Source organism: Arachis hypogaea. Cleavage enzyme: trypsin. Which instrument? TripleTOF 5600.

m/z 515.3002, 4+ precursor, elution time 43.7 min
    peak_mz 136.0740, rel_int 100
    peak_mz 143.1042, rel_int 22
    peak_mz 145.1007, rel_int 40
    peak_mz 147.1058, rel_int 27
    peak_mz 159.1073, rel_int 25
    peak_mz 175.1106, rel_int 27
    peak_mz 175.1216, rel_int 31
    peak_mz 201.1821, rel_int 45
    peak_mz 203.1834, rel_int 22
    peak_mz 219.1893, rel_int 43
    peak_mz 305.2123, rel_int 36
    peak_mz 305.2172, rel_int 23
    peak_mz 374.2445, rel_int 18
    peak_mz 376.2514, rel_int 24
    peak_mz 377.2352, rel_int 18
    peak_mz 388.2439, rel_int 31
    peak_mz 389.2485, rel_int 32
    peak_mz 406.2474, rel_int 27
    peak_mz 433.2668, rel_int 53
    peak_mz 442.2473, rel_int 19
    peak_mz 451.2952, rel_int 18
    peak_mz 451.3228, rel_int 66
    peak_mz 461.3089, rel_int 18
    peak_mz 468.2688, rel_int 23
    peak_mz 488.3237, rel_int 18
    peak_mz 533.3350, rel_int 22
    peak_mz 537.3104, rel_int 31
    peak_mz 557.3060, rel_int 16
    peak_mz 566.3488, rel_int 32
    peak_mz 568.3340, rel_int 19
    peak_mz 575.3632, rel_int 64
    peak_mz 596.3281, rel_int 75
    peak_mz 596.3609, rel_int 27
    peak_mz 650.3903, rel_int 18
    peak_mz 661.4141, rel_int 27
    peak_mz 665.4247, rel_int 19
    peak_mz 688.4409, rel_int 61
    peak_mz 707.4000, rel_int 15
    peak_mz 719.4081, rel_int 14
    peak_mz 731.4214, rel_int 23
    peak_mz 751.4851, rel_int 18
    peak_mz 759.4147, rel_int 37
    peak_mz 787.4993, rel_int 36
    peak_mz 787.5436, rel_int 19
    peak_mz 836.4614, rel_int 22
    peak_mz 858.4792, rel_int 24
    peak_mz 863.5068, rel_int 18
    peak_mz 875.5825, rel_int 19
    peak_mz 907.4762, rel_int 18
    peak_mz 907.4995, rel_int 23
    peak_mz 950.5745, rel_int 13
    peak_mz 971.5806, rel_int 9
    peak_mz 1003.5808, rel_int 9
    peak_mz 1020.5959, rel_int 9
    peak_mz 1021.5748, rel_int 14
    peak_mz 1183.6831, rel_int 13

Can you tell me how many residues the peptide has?
Length: 13 residues.

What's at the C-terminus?
Lysine, written K.

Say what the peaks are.
136.0740 [imm Y] | 305.2172 [cleaved tag] | 451.3228 [y1] | 537.3104 [b2] | 566.3488 [y2] | 650.3903 [b3] | 665.4247 [y3] | 707.4000 [b4] | 836.4614 [b5] | 907.4762 [b6] | 1020.5959 [y6-18] | 1021.5748 [y6-17]

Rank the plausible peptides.
[iTRAQ8plex]-TMLGEALYPLVDK[iTRAQ8plex]
Match confidence: confident, 99%
Competing matches: none close

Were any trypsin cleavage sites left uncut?
Missed sites: 0.